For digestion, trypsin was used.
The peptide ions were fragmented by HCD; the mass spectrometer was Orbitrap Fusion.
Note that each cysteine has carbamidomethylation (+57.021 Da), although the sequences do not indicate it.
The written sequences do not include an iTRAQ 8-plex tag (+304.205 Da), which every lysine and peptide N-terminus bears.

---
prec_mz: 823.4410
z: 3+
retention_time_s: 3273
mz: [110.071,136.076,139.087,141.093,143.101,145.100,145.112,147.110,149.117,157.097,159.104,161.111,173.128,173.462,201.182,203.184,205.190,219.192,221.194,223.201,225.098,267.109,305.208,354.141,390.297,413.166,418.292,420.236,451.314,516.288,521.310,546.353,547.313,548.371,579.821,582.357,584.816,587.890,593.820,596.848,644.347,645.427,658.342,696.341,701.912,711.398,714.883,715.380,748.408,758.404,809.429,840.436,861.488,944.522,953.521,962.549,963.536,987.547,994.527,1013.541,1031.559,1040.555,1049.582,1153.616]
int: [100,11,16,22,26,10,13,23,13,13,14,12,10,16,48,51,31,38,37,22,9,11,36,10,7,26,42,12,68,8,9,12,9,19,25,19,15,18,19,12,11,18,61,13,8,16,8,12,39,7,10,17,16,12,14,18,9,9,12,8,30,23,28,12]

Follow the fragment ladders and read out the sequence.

Precursor (3+) at m/z 823.4410: neutral mass 2467.301 Da.

We read the y series from the C-terminus, starting from water plus a proton (19.018):
y1 451.314: +432.296 = K(+304.21)
y2 582.357: +131.043 = M
y3 711.398: +129.041 = E
y4 840.436: +129.038 = E
y5 953.521: +113.085 = L/I
y6 1040.555: +87.034 = S
End of the y ladder to MH+: 1427.75 = residues left unassigned

b ladder from the N-terminus, baseline proton = 1.007:
b1 418.292: +417.285 = L/I with the terminal +304.21
b2 546.353: +128.061 = Q
b4 748.408: +202.055 = possibly D + S
b5 861.488: +113.080 = L/I
b6 962.549: +101.061 = T
b7 1049.582: +87.033 = S

b 1049.582 plus y 1040.555 differs from the neutral mass plus two protons by 379.18 = residues left unassigned

Partial sequence: LQ[202.055]LTS[379.18]SLEEMK. L is written for L/I.

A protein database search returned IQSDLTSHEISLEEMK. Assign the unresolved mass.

Gap 202.055 -> SD (202.059)
Gap 379.18 -> HEI (379.186)
Calculated mass 2467.309 Da; observed 2467.301 Da.

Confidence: 0.99
Identified fragments:
110.071	immonium H
225.098	internal-SH
267.109	internal-HE
354.141	internal-SHE
390.297	a1
418.292	b1
451.314	y1
546.353	b2
582.357	y2
584.816	b8-H2O 2+
593.820	b8 2+
658.342	b9 2+
711.398	y3
714.883	b10 2+
715.380	b10 2+ isotope
748.408	b4
758.404	b11 2+
840.436	y4
861.488	b5
944.522	b6-H2O
953.521	y5
962.549	b6
1031.559	b7-H2O
1040.555	y6
1049.582	b7